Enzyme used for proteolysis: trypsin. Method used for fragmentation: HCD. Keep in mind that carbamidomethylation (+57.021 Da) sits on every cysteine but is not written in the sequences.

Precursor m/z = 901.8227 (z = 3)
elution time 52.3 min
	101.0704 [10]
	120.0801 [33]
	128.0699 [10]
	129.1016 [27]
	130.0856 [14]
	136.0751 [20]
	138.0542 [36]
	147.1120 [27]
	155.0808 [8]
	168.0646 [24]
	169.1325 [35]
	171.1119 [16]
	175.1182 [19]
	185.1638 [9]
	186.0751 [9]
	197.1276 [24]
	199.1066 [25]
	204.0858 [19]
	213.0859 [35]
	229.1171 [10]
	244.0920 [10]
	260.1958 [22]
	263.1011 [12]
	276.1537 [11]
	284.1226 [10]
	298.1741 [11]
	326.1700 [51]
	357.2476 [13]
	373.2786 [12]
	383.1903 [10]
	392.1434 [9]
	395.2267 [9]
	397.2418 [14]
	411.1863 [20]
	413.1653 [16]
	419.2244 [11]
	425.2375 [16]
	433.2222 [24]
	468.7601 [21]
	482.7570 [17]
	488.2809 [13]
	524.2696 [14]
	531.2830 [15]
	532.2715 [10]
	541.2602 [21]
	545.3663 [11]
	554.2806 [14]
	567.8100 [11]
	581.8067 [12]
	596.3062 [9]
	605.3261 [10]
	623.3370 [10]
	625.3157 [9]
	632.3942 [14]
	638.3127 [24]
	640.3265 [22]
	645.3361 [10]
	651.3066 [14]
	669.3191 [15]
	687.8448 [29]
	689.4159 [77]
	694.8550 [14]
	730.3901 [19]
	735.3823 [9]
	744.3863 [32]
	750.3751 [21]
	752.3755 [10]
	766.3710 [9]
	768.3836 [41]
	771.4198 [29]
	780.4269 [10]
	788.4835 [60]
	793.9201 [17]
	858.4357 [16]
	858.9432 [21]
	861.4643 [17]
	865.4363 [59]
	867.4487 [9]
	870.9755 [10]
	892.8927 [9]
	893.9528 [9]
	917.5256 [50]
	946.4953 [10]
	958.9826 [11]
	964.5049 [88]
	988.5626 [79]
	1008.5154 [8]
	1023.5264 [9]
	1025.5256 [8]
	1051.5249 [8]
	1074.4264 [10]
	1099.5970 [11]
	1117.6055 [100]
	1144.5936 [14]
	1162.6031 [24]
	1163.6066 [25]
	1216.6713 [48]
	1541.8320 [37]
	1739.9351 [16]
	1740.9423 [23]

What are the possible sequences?
VPGEEKQPVPTPDLVEAEVGSTALLK
Confidence: confident

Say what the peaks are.
y1 (147.1120), y2 (260.1958), y3 (373.2786), y5 (545.3663), y6 (632.3942), y7 (689.4159), y8 (788.4835), y9 (917.5256), y10 (988.5626), y11 (1117.6055), y12 (1216.6713), y15 (1541.8320), y15^2 (771.4198), y17 (1739.9351), b2 (197.1276), b4 (383.1903), b6 (640.3265), b7 (768.3836), b8 (865.4363), b8^2 (433.2222), b9 (964.5049), b9^2 (482.7570), b10^2 (531.2830), b11 (1162.6031), b11^2 (581.8067), b13^2 (687.8448), b14^2 (744.3863), b15^2 (793.9201), b16^2 (858.4357), b17^2 (893.9528), y1-H2O (129.1016), y1-NH3 (130.0856), y11-H2O (1099.5970), y17-H2O^2 (861.4643), b7-H2O (750.3751), b9-H2O (946.4953), b11-H2O (1144.5936), b14-H2O^2 (735.3823), a2 (169.1325), internal-PG (155.0808), internal-PT-CO (171.1119), internal-PT (199.1066), internal-PD (213.0859), internal-DL (229.1171), internal-PGE (284.1226), internal-VPT (298.1741), internal-PDL (326.1700), internal-PVPT (395.2267), internal-PTPD (411.1863), internal-PGEE (413.1653), internal-PDLV (425.2375), internal-PTPDL (524.2696), internal-PGEEK (541.2602), internal-PDLVE (554.2806), internal-PTPDLV (623.3370), internal-PDLVEA (625.3157), internal-PGEEKQ (669.3191), Q immonium (101.0704), b16^2 isotope (858.9432), b11 isotope (1163.6066), y17 isotope (1740.9423)

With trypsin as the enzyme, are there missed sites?
1 missed: after K6.

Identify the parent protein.
Cell surface glycoprotein MUC18 (Mcam, Q8R2Y2), residues 24 to 49.

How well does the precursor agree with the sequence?
The expected m/z is 901.8199, making the error +3.1 ppm.

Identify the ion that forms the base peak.
m/z 1117.6055 is y11: the last 11 residues (EAEVGSTALLK), charge 1+.